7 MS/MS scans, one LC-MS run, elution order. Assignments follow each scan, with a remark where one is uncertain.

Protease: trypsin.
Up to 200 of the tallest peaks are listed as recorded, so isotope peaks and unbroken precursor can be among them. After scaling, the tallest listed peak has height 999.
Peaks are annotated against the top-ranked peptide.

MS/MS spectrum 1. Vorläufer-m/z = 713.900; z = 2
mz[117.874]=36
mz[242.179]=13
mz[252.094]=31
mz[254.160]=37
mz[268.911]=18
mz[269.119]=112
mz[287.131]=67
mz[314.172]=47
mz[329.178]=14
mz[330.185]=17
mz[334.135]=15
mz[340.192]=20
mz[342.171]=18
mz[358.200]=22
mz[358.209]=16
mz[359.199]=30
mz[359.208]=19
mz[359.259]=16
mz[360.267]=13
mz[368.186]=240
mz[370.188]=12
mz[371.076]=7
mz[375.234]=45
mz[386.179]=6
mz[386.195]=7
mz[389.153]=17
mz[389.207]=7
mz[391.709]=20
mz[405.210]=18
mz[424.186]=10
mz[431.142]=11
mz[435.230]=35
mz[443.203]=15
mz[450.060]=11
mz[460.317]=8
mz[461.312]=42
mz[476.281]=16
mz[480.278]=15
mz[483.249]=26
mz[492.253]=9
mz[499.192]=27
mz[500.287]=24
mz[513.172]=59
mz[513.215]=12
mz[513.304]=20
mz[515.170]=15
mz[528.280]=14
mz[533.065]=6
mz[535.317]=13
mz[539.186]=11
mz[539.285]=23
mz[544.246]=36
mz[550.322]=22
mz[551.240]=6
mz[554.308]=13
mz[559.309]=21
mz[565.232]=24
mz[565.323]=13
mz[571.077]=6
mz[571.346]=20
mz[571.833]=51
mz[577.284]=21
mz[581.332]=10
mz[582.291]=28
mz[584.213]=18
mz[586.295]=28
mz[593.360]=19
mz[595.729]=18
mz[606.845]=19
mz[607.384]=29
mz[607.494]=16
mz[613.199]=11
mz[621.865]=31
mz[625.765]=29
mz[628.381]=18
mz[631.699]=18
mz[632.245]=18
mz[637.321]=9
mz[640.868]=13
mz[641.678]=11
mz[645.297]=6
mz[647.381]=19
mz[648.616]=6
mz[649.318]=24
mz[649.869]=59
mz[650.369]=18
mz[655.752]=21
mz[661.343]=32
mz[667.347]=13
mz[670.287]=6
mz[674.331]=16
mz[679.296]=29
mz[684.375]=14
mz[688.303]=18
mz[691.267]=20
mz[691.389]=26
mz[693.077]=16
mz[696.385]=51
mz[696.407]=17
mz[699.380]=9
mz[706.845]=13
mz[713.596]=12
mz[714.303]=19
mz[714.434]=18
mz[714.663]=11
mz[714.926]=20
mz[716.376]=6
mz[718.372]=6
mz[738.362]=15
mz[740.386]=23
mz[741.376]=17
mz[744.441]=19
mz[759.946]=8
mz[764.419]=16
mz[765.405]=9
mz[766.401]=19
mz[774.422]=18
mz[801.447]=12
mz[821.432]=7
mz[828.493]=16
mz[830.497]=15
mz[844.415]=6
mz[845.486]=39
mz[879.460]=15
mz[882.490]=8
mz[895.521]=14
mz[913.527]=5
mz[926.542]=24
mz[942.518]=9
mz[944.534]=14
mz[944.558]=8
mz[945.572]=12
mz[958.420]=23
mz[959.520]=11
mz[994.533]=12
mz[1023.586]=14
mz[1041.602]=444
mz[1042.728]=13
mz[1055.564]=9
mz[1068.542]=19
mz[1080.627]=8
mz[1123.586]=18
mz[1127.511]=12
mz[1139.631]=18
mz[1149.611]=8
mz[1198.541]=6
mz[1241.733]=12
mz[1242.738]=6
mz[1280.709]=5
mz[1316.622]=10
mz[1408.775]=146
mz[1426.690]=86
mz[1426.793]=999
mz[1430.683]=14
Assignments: 359.26 (y3) | 460.32 (y4) | 607.38 (y5) | 744.44 (y6) | 845.49 (y7) | 944.56 (y8) | 1041.60 (y9) | 1241.73 (y11) | 649.87 (y12 2+) | 287.13 (b3) | 386.20 (b4) | 483.25 (b5) | 1068.54 (b10) | 1280.71 (b12) | 926.54 (y8-H2O) | 1023.59 (y9-H2O) | 640.87 (y12-H2O 2+) | 269.12 (b3-H2O) | 368.19 (b4-H2O) | 1149.61 (b11-H2O) | 358.21 (a4) | 1426.79 (precursor) | 386.18 (internal THF) | 435.23 (internal PVTH) | 650.37 (y12 2+ isotope) | 1242.74 (y11 isotope)
Suggested sequence: [+57.0215]-AGTVPVTHFTVIK, probability 65%

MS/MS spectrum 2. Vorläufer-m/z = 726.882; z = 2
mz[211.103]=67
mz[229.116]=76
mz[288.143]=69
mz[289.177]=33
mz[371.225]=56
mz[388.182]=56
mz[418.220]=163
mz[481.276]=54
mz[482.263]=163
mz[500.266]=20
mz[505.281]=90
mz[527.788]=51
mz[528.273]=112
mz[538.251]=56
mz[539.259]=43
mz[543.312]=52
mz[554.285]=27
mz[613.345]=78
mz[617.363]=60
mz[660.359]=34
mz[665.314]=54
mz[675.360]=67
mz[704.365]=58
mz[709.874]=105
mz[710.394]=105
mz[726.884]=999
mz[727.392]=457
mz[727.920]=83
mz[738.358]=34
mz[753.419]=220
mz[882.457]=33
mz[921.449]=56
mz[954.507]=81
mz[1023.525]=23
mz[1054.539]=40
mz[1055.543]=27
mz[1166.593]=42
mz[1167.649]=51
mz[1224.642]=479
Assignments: 418.22 (y4) | 753.42 (y7) | 882.46 (y8) | 1054.54 (y10) | 1224.64 (y12) | 229.12 (b2) | 500.27 (b5) | 660.36 (y13-H2O 2+) | 211.10 (b2-H2O) | 482.26 (b5-H2O) | 726.88 (precursor 2+) | 727.39 (precursor 2+ isotope) | 1055.54 (y10 isotope)
Suggested sequence: DLGITAEHVVEAAK, probability 90%
Formula: C63H105N17O22
Bond coverage: 6 of 13
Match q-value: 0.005

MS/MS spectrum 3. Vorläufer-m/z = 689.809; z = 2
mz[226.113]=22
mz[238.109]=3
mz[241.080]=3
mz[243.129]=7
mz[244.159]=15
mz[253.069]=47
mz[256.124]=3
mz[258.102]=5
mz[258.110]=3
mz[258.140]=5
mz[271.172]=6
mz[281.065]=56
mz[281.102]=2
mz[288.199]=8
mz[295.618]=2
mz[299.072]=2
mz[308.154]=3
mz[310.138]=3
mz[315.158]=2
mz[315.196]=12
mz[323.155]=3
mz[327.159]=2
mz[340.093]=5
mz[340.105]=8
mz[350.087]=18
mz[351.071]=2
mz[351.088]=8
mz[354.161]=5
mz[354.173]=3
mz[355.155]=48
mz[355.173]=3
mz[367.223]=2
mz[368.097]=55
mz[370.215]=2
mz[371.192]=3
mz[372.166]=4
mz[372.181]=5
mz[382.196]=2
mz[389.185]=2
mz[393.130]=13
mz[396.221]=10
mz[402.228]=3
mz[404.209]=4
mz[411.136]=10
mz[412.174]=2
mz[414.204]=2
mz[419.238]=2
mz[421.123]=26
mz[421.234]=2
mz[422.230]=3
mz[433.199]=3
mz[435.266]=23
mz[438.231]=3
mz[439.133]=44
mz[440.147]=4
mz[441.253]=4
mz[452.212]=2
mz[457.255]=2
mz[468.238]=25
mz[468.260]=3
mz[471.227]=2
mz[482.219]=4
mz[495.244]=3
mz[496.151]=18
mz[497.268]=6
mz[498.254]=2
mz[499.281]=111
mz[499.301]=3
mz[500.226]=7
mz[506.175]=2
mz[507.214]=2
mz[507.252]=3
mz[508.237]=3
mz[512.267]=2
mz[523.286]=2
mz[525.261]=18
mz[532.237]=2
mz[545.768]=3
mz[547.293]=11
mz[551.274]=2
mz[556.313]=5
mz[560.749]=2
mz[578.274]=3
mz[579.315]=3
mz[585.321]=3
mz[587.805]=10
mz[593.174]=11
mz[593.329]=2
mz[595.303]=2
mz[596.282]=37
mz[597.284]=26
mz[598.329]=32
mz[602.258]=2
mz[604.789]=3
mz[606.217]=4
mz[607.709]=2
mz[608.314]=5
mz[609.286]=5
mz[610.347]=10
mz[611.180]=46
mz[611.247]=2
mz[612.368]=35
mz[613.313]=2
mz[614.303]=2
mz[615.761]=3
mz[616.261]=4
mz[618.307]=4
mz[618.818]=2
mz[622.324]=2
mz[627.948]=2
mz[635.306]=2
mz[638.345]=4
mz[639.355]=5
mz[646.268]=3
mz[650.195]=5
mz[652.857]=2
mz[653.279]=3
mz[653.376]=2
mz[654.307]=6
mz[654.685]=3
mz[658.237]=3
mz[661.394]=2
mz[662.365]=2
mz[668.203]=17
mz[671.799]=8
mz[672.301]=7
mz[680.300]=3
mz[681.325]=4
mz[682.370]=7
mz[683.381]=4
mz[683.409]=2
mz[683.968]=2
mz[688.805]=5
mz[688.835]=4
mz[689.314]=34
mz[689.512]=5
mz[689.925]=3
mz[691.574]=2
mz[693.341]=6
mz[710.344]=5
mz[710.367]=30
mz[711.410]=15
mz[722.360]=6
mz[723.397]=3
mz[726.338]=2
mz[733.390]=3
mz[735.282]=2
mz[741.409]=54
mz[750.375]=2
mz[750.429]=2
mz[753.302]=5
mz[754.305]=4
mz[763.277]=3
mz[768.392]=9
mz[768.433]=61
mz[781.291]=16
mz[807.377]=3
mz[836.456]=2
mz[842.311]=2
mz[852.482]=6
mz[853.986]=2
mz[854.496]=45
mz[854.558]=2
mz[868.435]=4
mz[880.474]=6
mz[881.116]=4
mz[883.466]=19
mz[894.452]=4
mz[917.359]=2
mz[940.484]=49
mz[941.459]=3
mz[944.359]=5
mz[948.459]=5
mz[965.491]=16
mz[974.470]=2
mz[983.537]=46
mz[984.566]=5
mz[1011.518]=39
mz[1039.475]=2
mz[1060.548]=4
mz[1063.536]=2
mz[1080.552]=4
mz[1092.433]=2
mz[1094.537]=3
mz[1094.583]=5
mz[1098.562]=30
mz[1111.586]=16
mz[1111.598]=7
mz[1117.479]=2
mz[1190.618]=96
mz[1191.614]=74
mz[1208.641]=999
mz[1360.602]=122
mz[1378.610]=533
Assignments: 288.20 (y2) | 435.27 (y3) | 598.33 (y4) | 711.41 (y5) | 768.43 (y6) | 883.47 (y7) | 940.48 (y8) | 1011.52 (y9) | 1098.56 (y10) | 618.31 (y11 2+) | 281.07 (b2) | 368.10 (b3) | 439.13 (b4) | 496.15 (b5) | 611.18 (b6) | 668.20 (b7) | 781.29 (b8) | 944.36 (b9) | 271.17 (y2-NH3) | 1080.55 (y10-H2O) | 350.09 (b3-H2O) | 421.12 (b4-H2O) | 593.17 (b6-H2O) | 650.20 (b7-H2O) | 763.28 (b8-H2O) | 253.07 (a2) | 340.11 (a3) | 1378.61 (precursor) | 351.09 (b3-H2O isotope)
Suggested sequence: C[+39.9949]HSAGDGLYFLR, probability 75%

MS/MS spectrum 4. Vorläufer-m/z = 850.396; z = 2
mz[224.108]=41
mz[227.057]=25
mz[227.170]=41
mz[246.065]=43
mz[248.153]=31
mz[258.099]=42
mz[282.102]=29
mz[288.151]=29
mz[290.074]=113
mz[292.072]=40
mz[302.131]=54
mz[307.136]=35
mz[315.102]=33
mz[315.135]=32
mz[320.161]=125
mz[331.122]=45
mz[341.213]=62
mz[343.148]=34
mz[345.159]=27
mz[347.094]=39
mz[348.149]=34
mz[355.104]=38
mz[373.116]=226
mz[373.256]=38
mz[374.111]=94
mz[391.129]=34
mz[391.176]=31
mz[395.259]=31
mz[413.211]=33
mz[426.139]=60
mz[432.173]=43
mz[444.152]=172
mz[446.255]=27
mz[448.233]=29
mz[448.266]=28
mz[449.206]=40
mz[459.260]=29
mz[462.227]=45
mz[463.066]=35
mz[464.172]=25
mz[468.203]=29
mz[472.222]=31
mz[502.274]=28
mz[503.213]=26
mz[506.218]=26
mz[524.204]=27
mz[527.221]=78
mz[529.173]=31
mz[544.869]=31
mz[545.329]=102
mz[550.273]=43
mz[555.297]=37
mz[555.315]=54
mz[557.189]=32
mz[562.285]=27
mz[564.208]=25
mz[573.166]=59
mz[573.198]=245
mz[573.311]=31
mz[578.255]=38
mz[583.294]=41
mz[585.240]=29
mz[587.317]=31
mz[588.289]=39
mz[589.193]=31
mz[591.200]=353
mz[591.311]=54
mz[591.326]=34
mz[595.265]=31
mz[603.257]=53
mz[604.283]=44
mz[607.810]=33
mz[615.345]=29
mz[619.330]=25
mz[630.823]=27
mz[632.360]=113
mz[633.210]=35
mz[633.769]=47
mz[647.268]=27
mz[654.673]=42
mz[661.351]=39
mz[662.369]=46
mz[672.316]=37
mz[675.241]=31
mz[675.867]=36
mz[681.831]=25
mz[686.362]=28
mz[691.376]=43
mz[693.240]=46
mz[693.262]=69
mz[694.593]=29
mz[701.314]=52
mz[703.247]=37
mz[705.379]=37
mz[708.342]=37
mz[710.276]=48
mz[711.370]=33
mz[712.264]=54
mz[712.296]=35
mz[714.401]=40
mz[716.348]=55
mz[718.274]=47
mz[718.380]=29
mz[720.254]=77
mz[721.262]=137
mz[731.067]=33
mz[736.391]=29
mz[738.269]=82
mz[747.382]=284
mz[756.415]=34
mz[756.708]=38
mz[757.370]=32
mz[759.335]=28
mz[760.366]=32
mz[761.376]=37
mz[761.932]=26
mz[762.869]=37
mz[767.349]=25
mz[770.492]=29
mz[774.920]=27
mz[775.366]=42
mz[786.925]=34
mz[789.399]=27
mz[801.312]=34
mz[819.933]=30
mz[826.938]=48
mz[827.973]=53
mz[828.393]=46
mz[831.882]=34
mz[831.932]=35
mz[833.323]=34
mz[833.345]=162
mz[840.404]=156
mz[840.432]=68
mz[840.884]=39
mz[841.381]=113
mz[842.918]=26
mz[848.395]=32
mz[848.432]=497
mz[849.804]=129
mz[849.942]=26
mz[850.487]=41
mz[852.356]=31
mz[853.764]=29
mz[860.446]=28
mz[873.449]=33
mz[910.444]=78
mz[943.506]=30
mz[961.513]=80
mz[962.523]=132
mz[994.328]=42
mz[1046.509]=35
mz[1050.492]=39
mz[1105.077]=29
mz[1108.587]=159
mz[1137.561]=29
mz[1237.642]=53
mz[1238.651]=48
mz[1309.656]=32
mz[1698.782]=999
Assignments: 446.26 (y4) | 545.33 (y5) | 632.36 (y6) | 747.38 (y7) | 848.43 (y8) | 961.51 (y9) | 1108.59 (y10) | 1237.64 (y11) | 290.07 (b2) | 391.13 (b3) | 591.20 (b5) | 738.27 (b6) | 615.35 (y6-NH3) | 943.51 (y9-H2O) | 373.12 (b3-H2O) | 444.15 (b4-H2O) | 573.20 (b5-H2O) | 720.25 (b6-H2O) | 833.35 (b7-H2O) | 710.28 (a6) | 840.88 (precursor-H2O 2+) | 841.38 (precursor-NH3 2+) | 1698.78 (precursor) | 302.13 (internal TAE) | 721.26 (b6-H2O isotope) | 962.52 (y9 isotope) | 1238.65 (y11 isotope)
Suggested sequence: EC[+57.0215]TAEFLTDSVAEVK as its M+1 isotope, probability 99%
Formula: C72H115N17O28S
Bond coverage: 10 of 14
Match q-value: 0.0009

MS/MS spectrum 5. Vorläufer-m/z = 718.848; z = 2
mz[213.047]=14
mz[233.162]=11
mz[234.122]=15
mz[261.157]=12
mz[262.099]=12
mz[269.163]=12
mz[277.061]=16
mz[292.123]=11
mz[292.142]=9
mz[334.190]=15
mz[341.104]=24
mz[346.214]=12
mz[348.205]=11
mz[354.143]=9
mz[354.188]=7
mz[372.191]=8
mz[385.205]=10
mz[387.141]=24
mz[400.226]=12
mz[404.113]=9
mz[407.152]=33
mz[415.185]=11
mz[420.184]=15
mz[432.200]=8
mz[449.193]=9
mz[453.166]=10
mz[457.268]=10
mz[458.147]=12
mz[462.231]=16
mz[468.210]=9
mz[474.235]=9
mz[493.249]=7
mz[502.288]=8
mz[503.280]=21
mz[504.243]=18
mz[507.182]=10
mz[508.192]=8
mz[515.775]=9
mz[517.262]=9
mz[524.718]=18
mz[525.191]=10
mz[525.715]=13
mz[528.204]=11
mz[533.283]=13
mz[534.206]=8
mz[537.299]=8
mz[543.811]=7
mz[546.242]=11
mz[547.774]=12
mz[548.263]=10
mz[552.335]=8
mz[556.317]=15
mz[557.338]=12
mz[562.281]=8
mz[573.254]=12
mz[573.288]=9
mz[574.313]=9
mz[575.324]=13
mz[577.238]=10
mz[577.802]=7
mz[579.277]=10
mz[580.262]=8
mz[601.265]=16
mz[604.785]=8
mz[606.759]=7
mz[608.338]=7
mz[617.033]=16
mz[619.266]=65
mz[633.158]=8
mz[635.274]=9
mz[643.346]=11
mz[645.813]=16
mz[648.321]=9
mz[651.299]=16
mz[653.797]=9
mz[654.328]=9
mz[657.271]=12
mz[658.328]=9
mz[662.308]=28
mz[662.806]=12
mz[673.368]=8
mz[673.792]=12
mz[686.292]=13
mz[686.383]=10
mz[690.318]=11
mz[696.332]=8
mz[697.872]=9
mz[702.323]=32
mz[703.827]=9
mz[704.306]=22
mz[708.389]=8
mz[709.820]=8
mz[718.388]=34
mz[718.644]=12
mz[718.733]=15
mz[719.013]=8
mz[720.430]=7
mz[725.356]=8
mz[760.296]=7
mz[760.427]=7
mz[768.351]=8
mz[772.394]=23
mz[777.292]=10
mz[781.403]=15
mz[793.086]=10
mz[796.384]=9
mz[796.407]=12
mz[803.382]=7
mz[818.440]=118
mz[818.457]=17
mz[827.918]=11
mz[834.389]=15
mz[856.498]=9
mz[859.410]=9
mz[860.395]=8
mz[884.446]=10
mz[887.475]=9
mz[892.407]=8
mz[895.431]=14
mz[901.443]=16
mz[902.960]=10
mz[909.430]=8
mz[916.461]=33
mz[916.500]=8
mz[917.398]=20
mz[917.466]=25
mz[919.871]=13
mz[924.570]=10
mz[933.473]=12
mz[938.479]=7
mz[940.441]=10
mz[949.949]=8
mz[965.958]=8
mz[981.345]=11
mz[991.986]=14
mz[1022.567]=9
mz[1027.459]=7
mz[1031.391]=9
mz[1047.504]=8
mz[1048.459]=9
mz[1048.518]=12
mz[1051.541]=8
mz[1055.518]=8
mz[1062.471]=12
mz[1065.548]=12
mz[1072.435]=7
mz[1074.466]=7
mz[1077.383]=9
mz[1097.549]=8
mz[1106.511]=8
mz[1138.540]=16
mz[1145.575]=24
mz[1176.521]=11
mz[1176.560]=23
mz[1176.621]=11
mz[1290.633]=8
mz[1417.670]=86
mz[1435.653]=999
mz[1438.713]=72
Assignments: 262.10 (y2) | 503.28 (y4) | 574.31 (y5) | 818.44 (y7) | 933.47 (y8) | 1047.50 (y9) | 1176.56 (y10) | 662.31 (y11 2+) | 261.16 (b2) | 504.24 (b4) | 619.27 (b5) | 1290.63 (b11) | 645.81 (b11 2+) | 556.32 (y5-H2O) | 580.26 (y10-NH3 2+) | 653.80 (y11-NH3 2+) | 372.19 (b3-H2O) | 601.27 (b5-H2O) | 917.40 (b8-NH3) | 233.16 (a2) | 662.81 (y11 2+ isotope)
Suggested sequence: IFENDPFAKLDQ, probability 99%
Formula: C66H97N15O21
Bond coverage: 9 of 11
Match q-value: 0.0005

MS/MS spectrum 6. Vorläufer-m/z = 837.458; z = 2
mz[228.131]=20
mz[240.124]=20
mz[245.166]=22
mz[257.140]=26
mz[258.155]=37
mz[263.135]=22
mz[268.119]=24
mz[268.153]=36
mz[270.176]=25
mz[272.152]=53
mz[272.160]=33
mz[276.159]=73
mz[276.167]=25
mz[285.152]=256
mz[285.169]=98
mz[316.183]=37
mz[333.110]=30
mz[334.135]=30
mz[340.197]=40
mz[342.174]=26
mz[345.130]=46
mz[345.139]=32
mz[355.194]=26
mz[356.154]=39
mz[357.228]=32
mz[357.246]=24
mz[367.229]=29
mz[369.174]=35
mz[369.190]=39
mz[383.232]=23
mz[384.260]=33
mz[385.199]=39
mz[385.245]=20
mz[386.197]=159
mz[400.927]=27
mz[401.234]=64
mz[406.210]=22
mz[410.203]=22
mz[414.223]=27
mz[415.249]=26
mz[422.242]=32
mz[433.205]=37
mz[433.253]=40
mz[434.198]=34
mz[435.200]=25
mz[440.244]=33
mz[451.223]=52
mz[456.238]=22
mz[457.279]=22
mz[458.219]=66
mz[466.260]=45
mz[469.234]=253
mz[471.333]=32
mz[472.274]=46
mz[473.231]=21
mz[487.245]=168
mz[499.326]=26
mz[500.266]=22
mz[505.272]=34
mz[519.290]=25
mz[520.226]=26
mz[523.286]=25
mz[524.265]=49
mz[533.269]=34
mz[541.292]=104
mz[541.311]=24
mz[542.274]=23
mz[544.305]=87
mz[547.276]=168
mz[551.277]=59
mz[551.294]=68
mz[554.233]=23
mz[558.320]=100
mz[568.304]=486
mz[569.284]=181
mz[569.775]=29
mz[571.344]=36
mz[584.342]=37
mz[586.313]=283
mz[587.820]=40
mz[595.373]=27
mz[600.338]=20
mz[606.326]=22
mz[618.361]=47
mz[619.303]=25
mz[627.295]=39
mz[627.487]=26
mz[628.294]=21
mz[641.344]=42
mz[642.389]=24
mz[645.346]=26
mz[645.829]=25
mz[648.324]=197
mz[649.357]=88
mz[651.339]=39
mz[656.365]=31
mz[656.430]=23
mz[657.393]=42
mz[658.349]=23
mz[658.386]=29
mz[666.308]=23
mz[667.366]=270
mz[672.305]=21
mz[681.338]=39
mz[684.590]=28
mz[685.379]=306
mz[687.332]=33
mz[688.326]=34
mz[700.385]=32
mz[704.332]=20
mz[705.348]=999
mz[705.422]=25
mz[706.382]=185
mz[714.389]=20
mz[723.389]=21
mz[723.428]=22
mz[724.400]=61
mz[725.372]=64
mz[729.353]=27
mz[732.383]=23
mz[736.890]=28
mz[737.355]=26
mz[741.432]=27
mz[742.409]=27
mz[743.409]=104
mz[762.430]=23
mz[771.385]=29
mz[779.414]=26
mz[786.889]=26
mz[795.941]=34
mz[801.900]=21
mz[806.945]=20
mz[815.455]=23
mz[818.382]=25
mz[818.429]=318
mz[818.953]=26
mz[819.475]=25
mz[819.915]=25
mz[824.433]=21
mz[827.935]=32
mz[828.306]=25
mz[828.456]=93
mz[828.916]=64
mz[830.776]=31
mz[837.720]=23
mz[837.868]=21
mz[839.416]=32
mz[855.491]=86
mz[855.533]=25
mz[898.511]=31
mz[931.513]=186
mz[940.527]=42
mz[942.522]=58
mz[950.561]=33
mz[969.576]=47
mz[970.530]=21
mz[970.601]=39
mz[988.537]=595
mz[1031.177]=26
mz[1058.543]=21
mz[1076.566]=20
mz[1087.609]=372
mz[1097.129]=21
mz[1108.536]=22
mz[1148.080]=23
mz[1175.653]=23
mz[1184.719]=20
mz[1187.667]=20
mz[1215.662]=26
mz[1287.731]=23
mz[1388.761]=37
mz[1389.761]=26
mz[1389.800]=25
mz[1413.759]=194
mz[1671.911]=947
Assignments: 276.17 (y2) | 547.28 (y5) | 648.32 (y6) | 705.35 (y7) | 818.43 (y8) | 931.51 (y9) | 466.26 (y9 2+) | 988.54 (y10) | 1087.61 (y11) | 544.31 (y11 2+) | 1287.73 (y13) | 1388.76 (y14) | 285.15 (b3) | 386.20 (b4) | 487.25 (b5) | 586.31 (b6) | 685.38 (b7) | 742.41 (b8) | 855.49 (b9) | 258.16 (y2-H2O) | 357.23 (y3-H2O) | 687.33 (y7-H2O) | 688.33 (y7-NH3) | 970.53 (y10-H2O) | 369.17 (b4-NH3) | 469.23 (b5-H2O) | 568.30 (b6-H2O) | 569.28 (b6-NH3) | 667.37 (b7-H2O) | 724.40 (b8-H2O) | 725.37 (b8-NH3) | 950.56 (b10-H2O) | 558.32 (a6) | 828.46 (precursor-NH3 2+) | 272.16 (internal GIT) | 316.18 (internal ITT) | 401.23 (internal TTVV) | 415.25 (internal ITTV) | 743.41 (b8 isotope) | 1389.76 (y14 isotope)
Suggested sequence: NGITTVVGLLGTDGVTR as its M+1 isotope, probability 99%
Formula: C71H125N21O25
Bond coverage: 11 of 16
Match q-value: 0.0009

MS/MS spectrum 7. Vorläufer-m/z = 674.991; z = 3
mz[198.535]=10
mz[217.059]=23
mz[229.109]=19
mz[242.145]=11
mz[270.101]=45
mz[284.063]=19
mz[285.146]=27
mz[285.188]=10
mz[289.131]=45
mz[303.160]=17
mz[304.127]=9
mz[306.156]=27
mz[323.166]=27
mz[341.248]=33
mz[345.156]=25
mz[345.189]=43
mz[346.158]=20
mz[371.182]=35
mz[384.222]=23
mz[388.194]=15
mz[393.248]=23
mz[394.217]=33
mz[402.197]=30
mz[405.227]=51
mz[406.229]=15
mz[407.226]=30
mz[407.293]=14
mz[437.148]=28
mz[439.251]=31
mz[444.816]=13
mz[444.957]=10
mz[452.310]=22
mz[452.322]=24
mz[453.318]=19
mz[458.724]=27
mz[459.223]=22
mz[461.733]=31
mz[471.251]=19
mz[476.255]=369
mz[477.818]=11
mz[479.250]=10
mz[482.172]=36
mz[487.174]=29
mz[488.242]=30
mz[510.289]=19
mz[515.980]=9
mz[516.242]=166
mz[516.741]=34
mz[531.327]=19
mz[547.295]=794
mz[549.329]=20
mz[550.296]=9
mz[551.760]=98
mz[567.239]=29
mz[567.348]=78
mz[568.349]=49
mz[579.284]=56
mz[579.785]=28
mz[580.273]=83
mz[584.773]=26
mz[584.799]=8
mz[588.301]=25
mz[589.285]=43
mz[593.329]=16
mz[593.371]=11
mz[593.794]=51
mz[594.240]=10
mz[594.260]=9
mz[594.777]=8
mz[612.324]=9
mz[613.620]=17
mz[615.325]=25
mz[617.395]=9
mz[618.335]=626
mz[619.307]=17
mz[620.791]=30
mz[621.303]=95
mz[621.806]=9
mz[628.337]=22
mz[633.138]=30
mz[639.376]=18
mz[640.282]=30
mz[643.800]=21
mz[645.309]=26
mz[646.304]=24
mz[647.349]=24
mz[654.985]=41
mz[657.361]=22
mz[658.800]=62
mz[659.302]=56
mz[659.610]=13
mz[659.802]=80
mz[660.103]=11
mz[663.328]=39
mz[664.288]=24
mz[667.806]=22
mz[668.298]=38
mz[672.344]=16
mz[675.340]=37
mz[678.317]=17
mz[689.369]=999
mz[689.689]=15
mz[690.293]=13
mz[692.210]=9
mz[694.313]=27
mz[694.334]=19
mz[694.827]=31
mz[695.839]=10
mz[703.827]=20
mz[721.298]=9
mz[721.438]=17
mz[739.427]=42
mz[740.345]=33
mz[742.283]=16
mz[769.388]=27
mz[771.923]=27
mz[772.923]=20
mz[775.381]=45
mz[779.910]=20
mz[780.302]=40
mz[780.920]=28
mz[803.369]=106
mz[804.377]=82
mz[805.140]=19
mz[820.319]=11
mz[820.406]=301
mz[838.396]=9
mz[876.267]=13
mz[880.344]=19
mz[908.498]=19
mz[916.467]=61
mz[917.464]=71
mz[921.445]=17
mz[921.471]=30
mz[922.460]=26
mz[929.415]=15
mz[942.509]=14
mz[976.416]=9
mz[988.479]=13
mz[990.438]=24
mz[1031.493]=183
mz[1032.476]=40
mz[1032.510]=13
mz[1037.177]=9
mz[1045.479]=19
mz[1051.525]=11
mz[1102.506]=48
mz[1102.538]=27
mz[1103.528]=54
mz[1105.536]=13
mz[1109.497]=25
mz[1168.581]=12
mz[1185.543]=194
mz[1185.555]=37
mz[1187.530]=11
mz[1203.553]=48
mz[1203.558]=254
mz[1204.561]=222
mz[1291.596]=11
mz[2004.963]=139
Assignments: 306.16 (y2) | 405.23 (y3) | 476.26 (y4) | 547.30 (y5) | 618.34 (y6) | 689.37 (y7) | 345.19 (y7 2+) | 820.41 (y8) | 921.47 (y9) | 779.91 (y15 2+) | 690.29 (b6) | 803.37 (b7) | 402.20 (b7 2+) | 916.47 (b8) | 458.72 (b8 2+) | 1031.49 (b9) | 516.24 (b9 2+) | 1102.54 (b10) | 551.76 (b10 2+) | 1203.56 (b11) | 667.81 (b12 2+) | 289.13 (y2-NH3) | 388.19 (y3-NH3) | 672.34 (y7-NH3) | 488.24 (y10-NH3 2+) | 284.06 (b3-H2O) | 1185.56 (b11-H2O) | 658.80 (b12-H2O 2+) | 694.31 (b13-H2O 2+) | 217.06 (a2) | 345.16 (internal MAAA) | 439.25 (internal PLID) | 452.32 (internal KPLI) | 510.29 (internal PLIDA) | 406.23 (y3 isotope) | 459.22 (b8 2+ isotope) | 516.74 (b9 2+ isotope) | 659.30 (b12-H2O 2+ isotope) | 659.80 (b12-H2O 2+ 2nd isotope) | 804.38 (b7 isotope) | 917.46 (b8 isotope) | 1204.56 (b11 isotope)
Suggested sequence: C[+39.9949]TGYKPLIDATMAAAAVMR, probability 70%